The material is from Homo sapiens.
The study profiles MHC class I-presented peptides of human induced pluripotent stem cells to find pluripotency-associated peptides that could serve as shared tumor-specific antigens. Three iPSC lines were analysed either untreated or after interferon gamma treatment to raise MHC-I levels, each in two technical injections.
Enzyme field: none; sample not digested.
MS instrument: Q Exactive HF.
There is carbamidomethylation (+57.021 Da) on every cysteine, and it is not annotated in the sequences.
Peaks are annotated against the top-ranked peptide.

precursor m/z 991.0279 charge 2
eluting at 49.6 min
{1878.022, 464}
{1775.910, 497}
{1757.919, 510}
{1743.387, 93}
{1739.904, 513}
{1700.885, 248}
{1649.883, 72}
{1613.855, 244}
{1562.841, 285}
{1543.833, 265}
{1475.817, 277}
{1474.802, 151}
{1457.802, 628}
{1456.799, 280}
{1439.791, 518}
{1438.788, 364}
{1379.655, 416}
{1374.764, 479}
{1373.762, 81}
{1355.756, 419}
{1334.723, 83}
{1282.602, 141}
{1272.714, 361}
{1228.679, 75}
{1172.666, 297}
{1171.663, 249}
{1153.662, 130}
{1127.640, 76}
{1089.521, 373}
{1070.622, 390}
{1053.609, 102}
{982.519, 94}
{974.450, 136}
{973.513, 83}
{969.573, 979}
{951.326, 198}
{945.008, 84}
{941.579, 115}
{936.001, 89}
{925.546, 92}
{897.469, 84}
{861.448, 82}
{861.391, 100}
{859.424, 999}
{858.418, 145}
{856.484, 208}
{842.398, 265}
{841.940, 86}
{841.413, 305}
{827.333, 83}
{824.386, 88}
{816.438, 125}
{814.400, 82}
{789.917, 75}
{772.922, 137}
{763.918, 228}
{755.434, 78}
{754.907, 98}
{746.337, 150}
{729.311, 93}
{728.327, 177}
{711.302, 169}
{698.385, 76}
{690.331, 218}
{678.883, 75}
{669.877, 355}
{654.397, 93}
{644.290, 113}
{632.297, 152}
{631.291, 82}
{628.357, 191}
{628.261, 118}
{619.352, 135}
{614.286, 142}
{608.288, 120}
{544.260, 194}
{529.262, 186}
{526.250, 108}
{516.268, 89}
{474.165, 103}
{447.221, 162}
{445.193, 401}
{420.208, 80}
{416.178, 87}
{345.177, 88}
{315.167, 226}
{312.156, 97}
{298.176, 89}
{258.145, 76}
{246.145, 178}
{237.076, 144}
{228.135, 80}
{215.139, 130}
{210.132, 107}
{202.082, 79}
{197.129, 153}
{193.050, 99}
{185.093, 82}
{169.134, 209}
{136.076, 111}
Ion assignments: y3 +GLG (246.145); y5 +SS (420.208); y7 +TS (608.288); b2 +PV (197.129); b3 +T (298.176); b6 +VTR (654.397); b7 +T (755.434); b8 +T (856.484); b9 +I (969.573); b10 +T (1070.622); b11 +T (1171.663); b12 +T (1272.714); b13 +T (1373.762); b14 +T (1474.802); y3-H2O (228.135); y4-H2O (315.167); b10-NH3 (1053.609); b11-H2O (1153.662); b12-NH3++ (628.357); b13-H2O (1355.756); b13-NH3++ (678.883); b14-H2O (1456.799); b14-NH3 (1457.802); b15-H2O (1543.833); b15-NH3++ (772.922); b16-NH3++ (816.438); b18-NH3 (1775.910); b19-NH3++ (945.008); a2 (169.134); a9 (941.579); p-NH3++ (982.519); SGL internal (258.145); SSGL internal (345.177); b11 isotope (1172.666)
Peptide: PVTVTRTTITTTTTSSSGLG (confidence 0.98)
Elemental formula: C82H145N23O33; Precursor mass error: +1.9 ppm; Share of listed intensity explained: 37%; Bond coverage: 13 of 19; Protein match: Myeloid-associated differentiation marker (MYADM, Q96S97); Residues: 2-21; Observed mass: 1980.041 Da